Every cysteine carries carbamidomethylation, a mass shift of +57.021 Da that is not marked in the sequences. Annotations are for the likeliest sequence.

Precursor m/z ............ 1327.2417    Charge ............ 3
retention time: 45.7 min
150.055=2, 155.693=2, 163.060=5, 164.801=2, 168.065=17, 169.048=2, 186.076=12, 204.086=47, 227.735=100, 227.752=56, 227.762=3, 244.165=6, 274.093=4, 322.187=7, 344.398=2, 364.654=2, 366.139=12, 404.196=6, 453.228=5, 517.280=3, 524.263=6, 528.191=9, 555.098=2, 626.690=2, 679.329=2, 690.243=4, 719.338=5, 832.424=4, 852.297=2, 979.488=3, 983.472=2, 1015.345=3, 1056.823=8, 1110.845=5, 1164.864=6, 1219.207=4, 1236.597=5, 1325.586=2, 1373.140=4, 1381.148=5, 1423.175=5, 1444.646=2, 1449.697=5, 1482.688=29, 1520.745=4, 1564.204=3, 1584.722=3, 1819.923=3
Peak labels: 168.065 [HexNAc-2H2O]; 186.076 [HexNAc-H2O]; 204.086 [HexNAc]; 244.165 [y(2)]; 322.187 [b(3)]; 366.139 [HexHexNAc]; 404.196 [y(3)]; 453.228 [b(4)]; 517.280 [y(4)]; 524.263 [b(5)]; 528.191 [Hex2HexNAc]; 719.338 [y(6)]; 832.424 [y(7)]; 979.488 [y(8)]; 1236.597 [y(10)]; 1381.148 [Y0++]; 1449.697 [y(13)]; 1482.688 [Y1++]; 1520.745 [y(14)]
Peptide candidates:
1. AIHMALN[Glycan:HexNAc2Hex5]CCGIAGGVEQFISDICPK picked at isotope +2, 90%
Modifications: an N-glycan of composition HexNAc2Hex5 on N7; Calculated monoisotopic mass: 3976.7085 Da; Explained intensity: 44%; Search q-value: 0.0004; Measured neutral mass: 3978.703 Da (M+2 peak)

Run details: The protein sample was treated with trypsin for digestion. Precursor fragmentation: HCD.